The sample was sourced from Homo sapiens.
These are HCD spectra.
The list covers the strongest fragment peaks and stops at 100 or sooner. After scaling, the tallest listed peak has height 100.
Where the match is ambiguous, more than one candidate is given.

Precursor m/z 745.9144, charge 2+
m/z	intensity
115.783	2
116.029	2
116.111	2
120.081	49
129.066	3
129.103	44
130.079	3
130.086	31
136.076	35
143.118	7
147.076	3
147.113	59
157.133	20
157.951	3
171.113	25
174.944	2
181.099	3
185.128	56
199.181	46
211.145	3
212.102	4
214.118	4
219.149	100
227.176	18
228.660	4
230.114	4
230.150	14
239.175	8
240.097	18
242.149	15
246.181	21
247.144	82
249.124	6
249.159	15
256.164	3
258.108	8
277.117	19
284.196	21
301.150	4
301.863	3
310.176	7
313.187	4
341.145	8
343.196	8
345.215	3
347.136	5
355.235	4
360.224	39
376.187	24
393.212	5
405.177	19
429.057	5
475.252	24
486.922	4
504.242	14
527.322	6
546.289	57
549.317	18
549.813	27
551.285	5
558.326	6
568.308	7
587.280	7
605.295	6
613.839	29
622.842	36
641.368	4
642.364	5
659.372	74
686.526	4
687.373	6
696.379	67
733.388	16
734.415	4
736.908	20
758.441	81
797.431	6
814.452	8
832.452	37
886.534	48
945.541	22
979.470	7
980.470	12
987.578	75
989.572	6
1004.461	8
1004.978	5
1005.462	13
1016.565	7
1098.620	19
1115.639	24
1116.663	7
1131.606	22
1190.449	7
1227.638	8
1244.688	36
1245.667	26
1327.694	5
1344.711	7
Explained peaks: y1 = 147.113; y2 = 246.181; y3 = 360.224; y4 = 475.252; y5 = 546.289; y6 = 659.372; y7 = 758.441; y8 = 886.534; y9 = 987.578; y10 = 1115.639; y10^2+ = 558.326; y11 = 1244.688; y11^2+ = 622.842; y12^2+ = 696.379; b2 = 247.144; b3 = 376.187; b4 = 504.242; b5 = 605.295; b6 = 733.388; b7 = 832.452; b8 = 945.541; b9 = 1016.565; b10 = 1131.606; b12 = 1344.711; y1-H2O = 129.103; y1-NH3 = 130.086; y3-NH3 = 343.196; y6-H2O = 641.368; y10-NH3 = 1098.620; y10-H2O^2+ = 549.317; y10-NH3^2+ = 549.813; y11-H2O^2+ = 613.839; y12-H2O^2+ = 687.373; b5-H2O = 587.280; b7-H2O = 814.452; b11-H2O = 1227.638; b12-NH3 = 1327.694; a2 = 219.149; prec-H2O^2+ = 736.908; IA-CO internal = 157.133; IA internal = 185.128; QT-H2O internal = 212.102; NV internal = 214.118; QT internal = 230.114; TK internal = 230.150; EQ-H2O internal = 240.097; FE-CO internal = 249.124; EQ internal = 258.108; FE internal = 277.117; VIA internal = 284.196; FEQ internal = 405.177; imm F = 120.081
Proposed peptide: VFEQTKVIADNVK (99%)
Calculated monoisotopic mass: 1489.8140 Da
Neutral mass: 1489.814 Da
Order not shown by the fragments: none